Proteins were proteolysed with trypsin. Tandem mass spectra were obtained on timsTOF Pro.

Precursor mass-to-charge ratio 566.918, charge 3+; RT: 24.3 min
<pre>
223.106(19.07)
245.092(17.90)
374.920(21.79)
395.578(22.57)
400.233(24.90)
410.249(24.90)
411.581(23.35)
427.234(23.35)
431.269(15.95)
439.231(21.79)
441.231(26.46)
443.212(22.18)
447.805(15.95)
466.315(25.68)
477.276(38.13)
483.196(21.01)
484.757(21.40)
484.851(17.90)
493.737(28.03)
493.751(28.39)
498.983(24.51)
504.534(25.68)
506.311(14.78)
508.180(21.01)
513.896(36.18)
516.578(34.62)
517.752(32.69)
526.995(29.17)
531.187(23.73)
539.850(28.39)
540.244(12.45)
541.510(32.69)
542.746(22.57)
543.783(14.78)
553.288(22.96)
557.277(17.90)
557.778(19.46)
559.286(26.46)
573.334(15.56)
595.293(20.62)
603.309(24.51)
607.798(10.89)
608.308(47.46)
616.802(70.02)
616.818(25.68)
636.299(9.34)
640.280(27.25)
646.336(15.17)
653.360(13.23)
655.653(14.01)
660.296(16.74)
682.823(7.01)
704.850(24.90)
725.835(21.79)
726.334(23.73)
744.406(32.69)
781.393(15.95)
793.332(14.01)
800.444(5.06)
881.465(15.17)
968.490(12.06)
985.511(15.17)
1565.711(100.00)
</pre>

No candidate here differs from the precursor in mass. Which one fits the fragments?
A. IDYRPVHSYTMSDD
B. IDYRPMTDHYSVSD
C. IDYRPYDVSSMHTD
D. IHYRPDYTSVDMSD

Answer A: IDYRPVHSYTMSDD.

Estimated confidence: firm
Peak identities:
  441.231 b7^2
  484.757 b8^2
  557.277 b9-18^2
  557.778 b9-17^2
  607.798 b10-18^2
  616.802 b10^2
  725.835 b12^2
  726.334 b12^2 iso1
  744.406 b6
  793.332 y13^2
  881.465 b7
  968.490 b8
  1565.711 b13